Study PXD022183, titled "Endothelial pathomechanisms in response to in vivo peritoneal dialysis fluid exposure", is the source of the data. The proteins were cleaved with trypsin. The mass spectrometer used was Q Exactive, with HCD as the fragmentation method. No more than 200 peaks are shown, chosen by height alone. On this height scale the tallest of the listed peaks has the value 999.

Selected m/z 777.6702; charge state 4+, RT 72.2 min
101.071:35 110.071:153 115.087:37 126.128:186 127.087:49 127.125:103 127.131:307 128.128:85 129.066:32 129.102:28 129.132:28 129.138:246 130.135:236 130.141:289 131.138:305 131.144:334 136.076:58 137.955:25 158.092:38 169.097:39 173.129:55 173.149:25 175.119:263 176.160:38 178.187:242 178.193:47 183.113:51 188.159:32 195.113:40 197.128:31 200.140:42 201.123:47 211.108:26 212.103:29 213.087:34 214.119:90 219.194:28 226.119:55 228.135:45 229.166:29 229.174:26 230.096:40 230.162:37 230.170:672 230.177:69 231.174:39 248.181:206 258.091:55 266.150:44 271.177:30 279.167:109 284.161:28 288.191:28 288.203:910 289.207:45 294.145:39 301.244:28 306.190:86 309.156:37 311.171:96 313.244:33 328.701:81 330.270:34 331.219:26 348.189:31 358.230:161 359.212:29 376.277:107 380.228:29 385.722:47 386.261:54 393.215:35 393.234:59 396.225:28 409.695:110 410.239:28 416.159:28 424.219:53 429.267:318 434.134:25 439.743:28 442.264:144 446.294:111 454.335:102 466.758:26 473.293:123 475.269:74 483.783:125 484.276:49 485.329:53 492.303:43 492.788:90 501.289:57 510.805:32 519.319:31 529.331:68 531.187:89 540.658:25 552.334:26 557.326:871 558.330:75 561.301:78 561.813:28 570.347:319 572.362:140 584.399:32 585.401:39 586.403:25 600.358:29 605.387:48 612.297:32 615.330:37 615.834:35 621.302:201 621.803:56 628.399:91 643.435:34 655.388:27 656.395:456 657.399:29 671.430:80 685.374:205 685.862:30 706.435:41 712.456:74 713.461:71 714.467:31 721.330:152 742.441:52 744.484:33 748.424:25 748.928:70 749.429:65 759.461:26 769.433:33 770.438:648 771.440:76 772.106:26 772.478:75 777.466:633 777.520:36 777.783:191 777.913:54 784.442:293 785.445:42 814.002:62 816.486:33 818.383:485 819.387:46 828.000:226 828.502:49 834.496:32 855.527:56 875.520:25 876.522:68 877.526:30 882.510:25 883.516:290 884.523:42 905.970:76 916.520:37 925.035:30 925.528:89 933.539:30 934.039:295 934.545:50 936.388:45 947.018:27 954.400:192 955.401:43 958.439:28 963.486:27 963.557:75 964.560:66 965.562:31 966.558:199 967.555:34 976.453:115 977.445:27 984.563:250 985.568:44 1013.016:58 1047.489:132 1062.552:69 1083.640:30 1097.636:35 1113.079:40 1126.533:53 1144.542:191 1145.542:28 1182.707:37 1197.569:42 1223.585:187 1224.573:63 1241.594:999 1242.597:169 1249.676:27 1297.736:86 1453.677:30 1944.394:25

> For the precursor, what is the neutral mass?
From (m/z − 1.00728) × 4 we get 3106.652 Da.

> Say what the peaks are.
175.12 y1, 288.20 y2, 561.30 y5, 721.33 y6, 818.38 y7, 409.70 y7^2, 976.45 y9, 1047.49 y10, 1144.54 y11, 1241.59 y12, 621.30 y12^2, 1453.68 y14, 905.97 y15^2, 963.49 y16^2, 1013.02 y17^2, 1062.55 y18^2, 1113.08 y19^2, 358.23 b1, 429.27 b2, 557.33 b3, 656.40 b4, 770.44 b5, 883.52 b6, 984.56 b7, 1083.64 b8, 1182.71 b9, 1297.74 b10, 828.00 b11^2, 876.52 b12^2, 934.04 b13^2, 158.09 y1-NH3, 271.18 y2-NH3, 958.44 y9-H2O, 1126.53 y11-H2O, 1223.59 y12-H2O, 1224.57 y12-NH3, 612.30 y12-H2O^2, 966.56 b7-H2O, 925.04 b13-H2O^2, 925.53 b13-NH3^2, 529.33 a3, 628.40 a4, 742.44 a5, 855.53 a6, 129.07 AG internal, 169.10 PA internal, 173.13 TV-CO internal, 183.11 TV-H2O internal, 195.11 PP internal, 200.14 QV-CO internal, 201.12 TV internal, 213.09 PD internal, 214.12 VN internal, 226.12 PAG internal, 228.14 QV internal, 230.10 PC[Carbamidomethyl]-CO internal, 258.09 PC[Carbamidomethyl] internal, 266.15 PPA internal, 416.16 GTPC[Carbamidomethyl] internal, 424.22 PPAGT internal, 434.13 C[Carbamidomethyl]ASD internal, 473.29 DK[TMT6plex] internal, 531.19 PC[Carbamidomethyl]ASD internal, 570.35 DK[TMT6plex]P internal, 572.36 VDK[TMT6plex] internal, 671.43 VVDK[TMT6plex] internal, 685.37 DK[TMT6plex]PD internal, 101.07 imm(Q), 230.17 intact tag, 126.13 reporter ion, 127.13 reporter ion, 127.13 reporter ion, 128.13 reporter ion, 129.13 reporter ion, 129.14 reporter ion, 130.14 reporter ion, 130.14 reporter ion, 131.14 reporter ion, 131.14 reporter ion, 231.17 intact tag M+1, 289.21 y2 M+1, 558.33 b3 M+1, 621.80 y12^2 M+1, 657.40 b4 M+1, 771.44 b5 M+1, 819.39 y7 M+1, 828.50 b11^2 M+1, 884.52 b6 M+1, 934.55 b13^2 M+1, 967.56 b7-H2O M+1, 985.57 b7 M+1, 1145.54 y11 M+1, 1242.60 y12 M+1

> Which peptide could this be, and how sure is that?
[TMT6plex]-QAQVNLTVVDK[TMT6plex]PDPPAGTPC[Carbamidomethyl]ASDIR, probability 0.99

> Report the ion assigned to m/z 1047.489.
m/z 1047.489 is y10: the last 10 residues (AGTPCASDIR), charge 1+.

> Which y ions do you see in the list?
y1, y2, y5, y6, y7, y9, y10, y11, y12, y14, y15, y16, y17, y18 and y19.

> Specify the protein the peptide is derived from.
Myosin light chain kinase, smooth muscle (MYLK, Q15746), residues 1320 to 1344.

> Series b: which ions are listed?
b1, b2, b3, b4, b5, b6, b7, b8, b9, b10, b11, b12 and b13.